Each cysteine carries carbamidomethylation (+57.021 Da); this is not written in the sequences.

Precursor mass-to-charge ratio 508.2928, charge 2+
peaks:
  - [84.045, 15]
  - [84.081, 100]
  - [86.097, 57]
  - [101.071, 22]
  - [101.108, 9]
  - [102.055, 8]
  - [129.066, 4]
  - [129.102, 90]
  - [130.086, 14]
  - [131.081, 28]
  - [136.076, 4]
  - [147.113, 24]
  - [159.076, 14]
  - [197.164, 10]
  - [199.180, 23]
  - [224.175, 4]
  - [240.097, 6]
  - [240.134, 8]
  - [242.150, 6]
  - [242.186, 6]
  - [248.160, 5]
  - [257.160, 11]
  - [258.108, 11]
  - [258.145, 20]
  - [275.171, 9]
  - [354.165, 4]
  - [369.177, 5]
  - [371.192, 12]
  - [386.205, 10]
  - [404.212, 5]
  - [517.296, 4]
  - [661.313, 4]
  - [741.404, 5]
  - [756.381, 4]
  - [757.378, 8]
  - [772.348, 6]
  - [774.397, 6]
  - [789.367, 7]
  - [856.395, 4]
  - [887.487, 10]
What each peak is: 147.113: y(1) +K; 275.171: y(2) +Q; 404.212: y(3) +E; 517.296: y(4) +I; 774.397: y(6) +QE; 887.487: y(7) +L; 242.186: b(2) +KL; 741.404: b(6); 129.102: y(1)-18; 130.086: y(1)-17; 257.160: y(2)-18; 258.145: y(2)-17; 386.205: y(3)-18; 756.381: y(6)-18; 757.378: y(6)-17; 224.175: b(2)-18; 101.108: a(1); 371.192: LQE internal; 84.045: imm. E-18; 84.081: imm. K-17; 86.097: imm. L/I; 101.071: imm. Q; 102.055: imm. E
Assignment: KLQEIEQK
Confidence in the match: confident
PTMs: none
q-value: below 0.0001
Source protein: Lipoxygenase (LOC100803358, B3TDK9)
Taxon: Glycine max
Measured neutral mass: 1014.571 Da

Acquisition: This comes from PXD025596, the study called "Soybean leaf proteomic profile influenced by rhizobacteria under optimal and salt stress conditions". The sample was obtained from Glycine max. Conditions of this sample: material: leaf; setting: growth chamber, vermiculite; time: 28 days after planting. For digestion, trypsin was used. The mass spectrometer was Q Exactive HF.